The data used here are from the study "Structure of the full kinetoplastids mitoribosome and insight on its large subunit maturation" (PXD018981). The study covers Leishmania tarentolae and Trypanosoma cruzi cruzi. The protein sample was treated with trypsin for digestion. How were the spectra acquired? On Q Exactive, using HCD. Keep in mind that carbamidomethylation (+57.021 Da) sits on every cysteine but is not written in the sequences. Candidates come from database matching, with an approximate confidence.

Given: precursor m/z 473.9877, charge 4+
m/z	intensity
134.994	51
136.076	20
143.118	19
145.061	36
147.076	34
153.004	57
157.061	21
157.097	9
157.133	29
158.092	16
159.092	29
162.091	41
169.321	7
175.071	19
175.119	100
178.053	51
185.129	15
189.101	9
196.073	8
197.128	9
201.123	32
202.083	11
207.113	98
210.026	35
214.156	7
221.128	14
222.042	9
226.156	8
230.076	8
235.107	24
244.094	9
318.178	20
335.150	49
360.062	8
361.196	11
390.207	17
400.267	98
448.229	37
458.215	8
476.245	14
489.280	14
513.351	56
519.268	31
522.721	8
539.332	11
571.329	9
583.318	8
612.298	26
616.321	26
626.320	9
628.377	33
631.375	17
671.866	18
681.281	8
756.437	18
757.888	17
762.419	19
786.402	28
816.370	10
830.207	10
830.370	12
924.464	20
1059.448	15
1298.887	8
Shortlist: {"FSSGGDAMREVQDIPKR": "confident, 99%"}
Modified residues: none
Calculated mass: 1891.9210 Da
Mass error: +0.3 ppm
Share of listed intensity explained: 35%
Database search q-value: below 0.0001
Protein: Uncharacterized protein (LtaPh_0302100, A0A640K950)
Location: 230-246
Observed mass: 1891.922 Da
Residues the ladder does not order: F1-S2, G5-D6, A7-V11, P15-K16
Labelled peaks:
y1-NH3: 158.092
y1: 175.119
int. SGG: 202.083
a2: 207.113
int. GGD: 230.076
b2: 235.107
int. GDA: 244.094
y3: 400.267
y4: 513.351
y5: 628.377
y11++: 671.866
y6: 756.437
y13++: 757.888
y14++: 786.402